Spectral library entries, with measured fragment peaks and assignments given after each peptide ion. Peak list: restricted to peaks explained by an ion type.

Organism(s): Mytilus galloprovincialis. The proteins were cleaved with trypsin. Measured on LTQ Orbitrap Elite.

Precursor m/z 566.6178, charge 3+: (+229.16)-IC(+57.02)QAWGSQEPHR
101.071   159 = imm. Q,
102.055   71 = imm. E,
110.071   143 = imm. H,
133.043   75 = imm. C(cam),
159.092   957 = imm. W,
175.119   296 = y(1),
230.170   380 = tag ion,
235.119   63 = internal PH,
315.261   87 = a(1),
343.256   180 = b(1),
392.205   147 = y(3)-NH3,
409.231   405 = y(3),
475.291   75 = a(2),
503.286   412 = b(2),
603.350   208 = a(3),
631.345   730 = b(3),
666.329   77 = y(5),
674.387   310 = a(4),
702.380   479 = b(4),
753.362   225 = y(6),
793.352   127 = y(7)-NH3,
810.386   999 = y(7),
945.477   95 = b(6),
996.461   241 = y(8)
How sure: 99%

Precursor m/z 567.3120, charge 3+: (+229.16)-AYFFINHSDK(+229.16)
110.071   737 = imm. H,
120.081   486 = imm. F,
136.076   115 = imm. Y,
230.170   528 = tag ion,
301.207   140 = b(1),
376.275   237 = y(1),
464.270   393 = b(2),
491.302   187 = y(2),
578.333   408 = y(3),
583.344   137 = a(3),
611.339   999 = b(3),
715.394   111 = y(4),
730.409   223 = a(4),
758.405   658 = b(4),
829.437   76 = y(5),
871.490   237 = b(5)
How sure: 99%

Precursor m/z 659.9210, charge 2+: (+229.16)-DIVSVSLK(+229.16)
230.170   704 = tag ion,
345.197   999 = b(1),
376.276   449 = y(1),
430.286   233 = a(2),
458.281   601 = b(2),
489.359   100 = y(2),
557.349   450 = b(3),
576.392   504 = y(3),
626.371   237 = b(4)-H2O,
644.381   903 = b(4),
675.458   272 = y(4),
743.450   297 = b(5),
762.491   635 = y(5),
830.482   341 = b(6),
861.560   258 = y(6)
How sure: 99%

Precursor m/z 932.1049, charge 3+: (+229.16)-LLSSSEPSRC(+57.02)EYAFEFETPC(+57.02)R
120.080   161 = imm. F,
136.075   101 = imm. Y,
158.092   81 = y(1)-NH3,
175.119   293 = y(1),
230.170   999 = tag ion,
315.259   256 = a(1),
318.123   102 = y(2)-NH3,
343.253   364 = b(1),
415.176   400 = y(3)-NH3,
432.201   179 = y(3),
456.339   139 = b(2),
516.221   113 = y(4)-NH3,
533.250   234 = y(4),
717.434   253 = b(5),
809.360   324 = y(6),
818.478   147 = a(6),
846.474   796 = b(6),
1085.466   152 = y(8),
1156.496   302 = y(9),
1319.586   963 = y(10),
1448.606   245 = y(11),
1608.634   264 = y(12)
How sure: 99%

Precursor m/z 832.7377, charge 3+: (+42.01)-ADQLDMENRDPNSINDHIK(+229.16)
101.070   133 = imm. Q,
110.071   448 = imm. H,
114.055   321 = b(1),
229.081   364 = b(2),
230.170   719 = tag ion,
315.163   118 = internal NSI,
357.139   199 = b(3),
376.275   999 = y(1),
489.360   931 = y(2),
626.417   611 = y(3),
741.444   130 = y(4),
855.485   467 = y(5),
1230.496   290 = b(10),
1249.656   181 = y(9)-NH3,
1266.707   200 = y(9)
How sure: 99%

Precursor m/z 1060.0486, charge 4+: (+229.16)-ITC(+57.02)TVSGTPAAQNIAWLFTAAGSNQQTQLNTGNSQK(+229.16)
120.081   108 = imm. F,
159.092   139 = imm. W,
169.098   93 = internal PA,
200.104   49 = internal AQ,
230.171   272 = tag ion,
240.135   68 = internal PAA,
243.109   66 = internal QN,
314.147   43 = internal AQN,
343.256   77 = b(1),
368.195   95 = internal PAAQ,
376.277   136 = y(1),
444.303   43 = b(2),
591.366   38 = y(3),
595.324   42 = internal PAAQNI,
604.336   39 = b(3),
705.382   50 = b(4),
762.437   145 = y(5),
804.452   249 = b(5),
863.480   168 = y(6),
891.482   105 = b(6),
948.502   197 = b(7),
960.509   105 = y(7)-NH3,
977.517   235 = y(7),
1021.556   113 = a(8),
1049.550   999 = b(8),
1090.593   233 = y(8),
1169.103   50 = y(20)++,
1201.640   48 = y(9)-NH3,
1217.644   157 = b(10),
1288.685   191 = b(11),
1302.704   61 = y(10)-NH3,
1319.711   180 = y(10)
How sure: 99%